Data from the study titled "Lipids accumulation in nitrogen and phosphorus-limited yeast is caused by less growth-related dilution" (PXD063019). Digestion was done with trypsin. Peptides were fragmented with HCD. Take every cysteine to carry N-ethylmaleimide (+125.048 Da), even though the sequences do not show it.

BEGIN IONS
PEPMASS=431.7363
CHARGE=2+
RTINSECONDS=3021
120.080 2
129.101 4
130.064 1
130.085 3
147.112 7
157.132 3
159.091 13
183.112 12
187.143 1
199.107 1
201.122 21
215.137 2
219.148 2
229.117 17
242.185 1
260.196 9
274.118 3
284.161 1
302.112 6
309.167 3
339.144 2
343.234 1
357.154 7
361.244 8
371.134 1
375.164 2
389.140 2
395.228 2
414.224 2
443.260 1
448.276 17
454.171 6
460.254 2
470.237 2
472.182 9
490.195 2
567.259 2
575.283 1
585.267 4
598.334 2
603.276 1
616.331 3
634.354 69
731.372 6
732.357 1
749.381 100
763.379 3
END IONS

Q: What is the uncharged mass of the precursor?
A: It is 861.458 Da, since (m/z − 1.00728) × 2 gives that value.

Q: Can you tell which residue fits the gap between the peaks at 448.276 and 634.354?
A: Delta = 186.078; match: tryptophan (W) (residue mass 186.079).

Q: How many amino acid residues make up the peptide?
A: The peptide is 7 residues long.

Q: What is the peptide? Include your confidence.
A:
- IDWSTIK [99%]

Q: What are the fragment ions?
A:
749.381	y(6)
634.354	y(5)
201.122	a(2)
448.276	y(4)
229.117	b(2)
159.091	imm(W)
260.196	y(2)
361.244	y(3)
357.154	int WST-H2O
147.112	y(1)
731.372	y(6)-H2O
302.112	int DW
585.267	b(5)-H2O
129.101	y(1)-H2O
309.167	y(5)-NH3²⁺
274.118	int WS
130.085	y(1)-NH3
375.164	int WST
490.195	int DWST
215.137	int TI
343.234	y(3)-H2O
732.357	y(6)-NH3
242.185	y(2)-H2O
187.143	int TI-CO
575.283	a(5)
603.276	b(5)

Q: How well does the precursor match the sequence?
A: Since the calculated m/z is 431.7371, the error works out to -1.8 ppm.